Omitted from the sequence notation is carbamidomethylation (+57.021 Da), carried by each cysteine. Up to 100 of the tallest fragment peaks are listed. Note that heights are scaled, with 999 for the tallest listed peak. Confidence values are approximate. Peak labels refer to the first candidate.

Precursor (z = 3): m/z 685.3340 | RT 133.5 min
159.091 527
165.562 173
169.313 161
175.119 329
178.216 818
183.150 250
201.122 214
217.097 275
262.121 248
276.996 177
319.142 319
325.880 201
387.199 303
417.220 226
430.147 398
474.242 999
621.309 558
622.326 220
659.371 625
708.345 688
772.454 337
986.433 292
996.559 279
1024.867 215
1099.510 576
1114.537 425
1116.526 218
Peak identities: y1 175.119 | b2 262.121 | b3 319.142 | y5 417.220 | y6 474.242 | y7 621.309 | y8 708.345 | y10 986.433 | y11 1099.510
Top candidate: FNGLLCHILDYSFGGGAGR
Probability correct: 99%
Chemical formula: C92H136N26O26S
From protein: Neurogenic locus notch homolog protein 1 (NOTCH1, P46531)
Location: 1420-1438
Precursor neutral mass: 2052.980 Da
Order not shown by the fragments: F1-N2, L4-I8, D10-Y11, G15-G18

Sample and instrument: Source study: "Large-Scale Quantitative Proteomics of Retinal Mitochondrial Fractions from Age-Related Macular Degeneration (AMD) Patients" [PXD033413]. The specimen is from Homo sapiens. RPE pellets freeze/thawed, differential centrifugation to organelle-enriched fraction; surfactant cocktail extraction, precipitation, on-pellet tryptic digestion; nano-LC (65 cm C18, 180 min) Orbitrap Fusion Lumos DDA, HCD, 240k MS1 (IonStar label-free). Experimental condition: material: retinal pigment epithelium, organelle-enriched fraction; clinical group: early AMD (Minnesota Grading System stage 2). Protein digestion was performed with trypsin. Instrument used: Orbitrap Fusion Lumos.